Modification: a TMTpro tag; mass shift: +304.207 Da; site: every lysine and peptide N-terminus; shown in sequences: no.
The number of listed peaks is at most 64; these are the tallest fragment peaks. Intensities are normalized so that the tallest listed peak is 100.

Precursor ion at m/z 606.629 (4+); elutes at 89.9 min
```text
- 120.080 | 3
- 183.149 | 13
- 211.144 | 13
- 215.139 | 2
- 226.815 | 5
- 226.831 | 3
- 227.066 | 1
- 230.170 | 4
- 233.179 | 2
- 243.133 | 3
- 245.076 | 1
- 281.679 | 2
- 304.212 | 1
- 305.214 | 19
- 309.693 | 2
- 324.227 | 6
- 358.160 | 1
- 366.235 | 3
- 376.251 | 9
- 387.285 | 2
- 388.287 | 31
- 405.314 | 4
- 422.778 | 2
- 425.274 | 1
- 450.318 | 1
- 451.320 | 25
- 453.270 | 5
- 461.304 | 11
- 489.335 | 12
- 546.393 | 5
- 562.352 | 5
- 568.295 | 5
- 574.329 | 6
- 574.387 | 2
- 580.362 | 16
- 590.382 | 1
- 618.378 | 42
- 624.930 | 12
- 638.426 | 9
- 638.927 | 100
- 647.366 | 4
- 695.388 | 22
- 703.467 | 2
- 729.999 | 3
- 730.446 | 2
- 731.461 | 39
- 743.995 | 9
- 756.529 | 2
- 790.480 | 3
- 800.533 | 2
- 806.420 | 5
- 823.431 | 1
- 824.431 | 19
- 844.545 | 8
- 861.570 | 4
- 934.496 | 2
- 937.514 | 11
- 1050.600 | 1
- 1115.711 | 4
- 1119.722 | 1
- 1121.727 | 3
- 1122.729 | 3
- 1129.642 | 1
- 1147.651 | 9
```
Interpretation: ALELLKPLLEDEK [99%]
Formula: C93[13C]21H194N18[15N]6O31
Theoretical neutral mass: 2422.4868 Da
Cleavages seen: 12 of 12
Precursor neutral mass: 2422.487 Da
Order taken from the database: none
Ions assigned:
| m/z | ion |
|---|---|
| 638.93 | b6 2+ |
| 618.38 | b3 |
| 731.46 | b4 |
| 451.32 | y1 |
| 695.39 | y3 |
| 824.43 | y4 |
| 305.21 | cleaved tag |
| 580.36 | y2 |
| 211.14 | internal PL |
| 183.15 | internal PL-CO |
| 489.34 | b2 |
| 937.51 | y5 |
| 744.00 | b8 2+ |
| 376.25 | b1 |
| 1147.65 | y7 |
| 844.55 | b5 |
| 574.33 | y7 2+ |
| 324.23 | internal PLL |
| 546.39 | internal LK |
| 806.42 | y4-H2O |
| 562.35 | y2-H2O |
| 453.27 | internal PLLE |
| 568.30 | internal PLLED |
| 790.48 | y8 2+ |
| 243.13 | internal LE |
| 800.53 | b9 2+ |
| 215.14 | internal LE-CO |
| 703.47 | a4 |
| 281.68 | y2-H2O 2+ |
| 756.53 | internal LLKP |
| 245.08 | internal ED |
| 590.38 | a3 |
| 1129.64 | y7-H2O |
| 227.07 | internal ED-H2O |
| 358.16 | internal LED |
| 1050.60 | y6 |

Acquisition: The digesting enzyme was trypsin. Tandem mass spectra were obtained on Orbitrap Fusion Lumos.